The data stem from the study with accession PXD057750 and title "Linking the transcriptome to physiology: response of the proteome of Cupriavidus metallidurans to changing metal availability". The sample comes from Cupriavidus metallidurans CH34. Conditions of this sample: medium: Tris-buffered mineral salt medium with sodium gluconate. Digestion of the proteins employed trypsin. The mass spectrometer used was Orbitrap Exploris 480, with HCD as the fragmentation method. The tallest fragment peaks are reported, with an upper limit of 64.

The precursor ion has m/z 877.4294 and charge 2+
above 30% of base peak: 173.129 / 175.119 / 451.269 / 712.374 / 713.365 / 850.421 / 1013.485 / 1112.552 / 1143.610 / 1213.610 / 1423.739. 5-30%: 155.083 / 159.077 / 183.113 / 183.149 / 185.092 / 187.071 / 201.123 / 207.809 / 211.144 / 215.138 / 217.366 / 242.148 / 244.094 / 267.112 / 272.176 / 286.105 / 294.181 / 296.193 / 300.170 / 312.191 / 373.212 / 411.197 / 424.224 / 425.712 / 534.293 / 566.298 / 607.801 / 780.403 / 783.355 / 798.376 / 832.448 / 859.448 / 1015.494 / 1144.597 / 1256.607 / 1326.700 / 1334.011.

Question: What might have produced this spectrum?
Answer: ADGSPLTVYHFDLYR (0.99)

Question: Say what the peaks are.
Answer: 1013.485 (y(7)), 1112.552 (y(8)), 1213.610 (y(9)), 1423.739 (y(11)), 175.119 (y(1)), 713.365 (y(5)), 850.421 (y(6)), 451.269 (y(3)), 712.374 (y(11) 2+), 173.129 (int. TV-CO), 183.149 (int. PL-CO), 211.144 (int. PL), 312.191 (int. PLT), 294.181 (int. PLT-H2O), 244.094 (b(3)), 1326.700 (y(10)), 187.071 (b(2)), 215.138 (int. LT), 201.123 (int. TV), 185.092 (int. SP), 183.113 (int. TV-H2O), 566.298 (y(4)), 159.077 (a(2))

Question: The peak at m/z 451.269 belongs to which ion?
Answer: The annotation at m/z 451.269 is y(3), which stands for the last 3 residues (LYR), charge 1+.

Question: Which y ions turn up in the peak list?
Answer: y1, y3, y4, y5, y6, y7, y8, y9, y10 and y11.

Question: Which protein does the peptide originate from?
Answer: tRNA threonylcarbamoyladenosine biosynthesis protein TsaE (Rmet_0525, Q1LR15), residues 81 to 95.